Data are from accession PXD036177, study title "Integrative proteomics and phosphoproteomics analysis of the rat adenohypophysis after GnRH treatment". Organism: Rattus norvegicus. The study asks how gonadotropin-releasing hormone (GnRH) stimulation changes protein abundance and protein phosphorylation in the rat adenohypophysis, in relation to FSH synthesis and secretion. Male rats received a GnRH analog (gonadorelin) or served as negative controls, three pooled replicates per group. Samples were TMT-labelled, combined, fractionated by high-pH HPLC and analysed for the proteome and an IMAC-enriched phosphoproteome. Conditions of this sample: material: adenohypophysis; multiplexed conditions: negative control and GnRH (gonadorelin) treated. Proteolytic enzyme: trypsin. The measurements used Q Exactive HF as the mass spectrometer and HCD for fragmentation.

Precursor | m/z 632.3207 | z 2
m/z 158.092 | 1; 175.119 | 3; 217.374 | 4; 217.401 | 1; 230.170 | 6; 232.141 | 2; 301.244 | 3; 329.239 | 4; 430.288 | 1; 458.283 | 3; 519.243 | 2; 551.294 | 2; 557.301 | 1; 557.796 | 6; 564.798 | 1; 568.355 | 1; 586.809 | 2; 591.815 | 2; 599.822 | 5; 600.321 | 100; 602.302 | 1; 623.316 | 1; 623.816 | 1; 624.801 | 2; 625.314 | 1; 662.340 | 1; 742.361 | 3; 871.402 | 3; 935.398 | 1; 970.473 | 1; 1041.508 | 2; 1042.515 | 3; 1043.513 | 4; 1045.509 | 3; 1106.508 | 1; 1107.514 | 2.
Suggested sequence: (tmt)-VEGM(ox)QNQGR
Est. probability: 0.90
Modifications: a TMT 6/10/11-plex tag on the N-terminus and oxidation on M4; Chemical formula: C47[13C]4H87N16[15N]O18S; Share of listed intensity explained: 74%; Bond coverage: 5 of 8; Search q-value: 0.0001; Protein: Ribosome-binding protein 1 (Rrbp1, F1M853); Protein positions: 522-530; Species: Rattus norvegicus; Neutral mass: 1262.627 Da; Stretches of unproven order: G3-M4, Q5-Q7
Labelled peaks: 158.092 y(1)-NH3, 175.119 y(1), 230.170 cleaved tag, 232.141 y(2), 301.244 a(1), 329.239 b(1), 430.288 a(2), 458.283 b(2), 600.321 p-CH4SO^2+, 602.302 y(5), 623.316 p-H2O^2+, 623.816 p-H2O^2+ 13C, 662.340 b(4), 742.361 y(7)-CH4SO, 871.402 y(8)-CH4SO, 935.398 y(8)